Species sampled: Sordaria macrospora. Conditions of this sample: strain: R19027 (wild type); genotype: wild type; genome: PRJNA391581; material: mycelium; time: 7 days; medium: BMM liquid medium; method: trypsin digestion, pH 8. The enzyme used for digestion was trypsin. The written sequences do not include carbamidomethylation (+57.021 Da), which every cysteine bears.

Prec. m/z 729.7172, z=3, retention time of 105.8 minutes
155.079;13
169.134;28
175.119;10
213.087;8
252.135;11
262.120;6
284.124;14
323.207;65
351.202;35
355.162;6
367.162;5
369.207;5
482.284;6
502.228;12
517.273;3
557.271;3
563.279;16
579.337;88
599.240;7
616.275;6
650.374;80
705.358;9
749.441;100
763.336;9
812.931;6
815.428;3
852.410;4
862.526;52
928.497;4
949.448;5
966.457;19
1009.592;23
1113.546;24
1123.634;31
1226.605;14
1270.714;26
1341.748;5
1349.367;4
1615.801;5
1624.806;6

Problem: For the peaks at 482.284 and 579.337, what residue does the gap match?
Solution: The gap is 97.053, which matches proline (P), residue mass 97.053.

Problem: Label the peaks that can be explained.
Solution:
175.119	y1
213.087	b2
252.135	internal PGP
262.120	internal FN
284.124	internal PDA
351.202	internal PGPV
355.162	internal PDAA
367.162	b4
482.284	y4
502.228	internal PDAAF
563.279	b6
579.337	y5
616.275	internal PDAAFN
650.374	y6
749.441	y7
812.931	y15++
862.526	y8
1009.592	y9
1123.634	y10
1270.714	y11
1341.748	y12

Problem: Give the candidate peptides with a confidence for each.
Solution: [-17.0265]-QTPGPVPDAAFNFLVAPLGHR
Match confidence: 99%

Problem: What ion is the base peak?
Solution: At m/z 749.441: y7, corresponding to the last 7 residues (VAPLGHR), charge 1+.